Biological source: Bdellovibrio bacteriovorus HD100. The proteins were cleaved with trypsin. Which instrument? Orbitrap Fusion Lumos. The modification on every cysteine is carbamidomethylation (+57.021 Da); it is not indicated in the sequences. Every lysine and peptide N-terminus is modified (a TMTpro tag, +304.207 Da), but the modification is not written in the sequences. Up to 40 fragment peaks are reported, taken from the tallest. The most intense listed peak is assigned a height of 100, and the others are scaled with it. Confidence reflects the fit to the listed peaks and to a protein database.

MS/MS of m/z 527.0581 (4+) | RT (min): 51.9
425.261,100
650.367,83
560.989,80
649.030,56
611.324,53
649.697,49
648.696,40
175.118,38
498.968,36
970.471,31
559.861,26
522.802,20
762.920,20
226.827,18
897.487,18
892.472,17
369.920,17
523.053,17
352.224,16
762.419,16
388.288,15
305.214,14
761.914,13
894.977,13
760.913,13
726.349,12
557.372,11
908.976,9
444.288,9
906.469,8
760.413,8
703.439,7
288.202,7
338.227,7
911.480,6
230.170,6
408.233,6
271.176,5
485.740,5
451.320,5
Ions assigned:
* 175.118 = y1
* 271.176 = y2-17
* 288.202 = y2
* 305.214 = cleaved tag
* 352.224 = b3^2
* 408.233 = y3-17
* 425.261 = y3
* 485.740 = y8^2
* 498.968 = b7^3
* 522.802 = precursor-17^4
* 523.053 = precursor-17^4 isotope
* 557.372 = b2-17
* 559.861 = b4-17^2
* 560.989 = b9^3
* 611.324 = y5
* 703.439 = b3
* 726.349 = y6
* 970.471 = y8
Proposed sequence: RLEKPFDADHLR - very strong, 99%
Modified residues: only the fixed ones
Precursor error: -0.3 ppm
Intensity explained: 52%
Backbone bonds with an ion: 7 of 11
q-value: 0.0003
Protein match: Putative phosphate regulon protein (Bd2761, Q6MJL4)
Residues: 104-115
Taxon: Bdellovibrio bacteriovorus
Precursor neutral mass: 2104.203 Da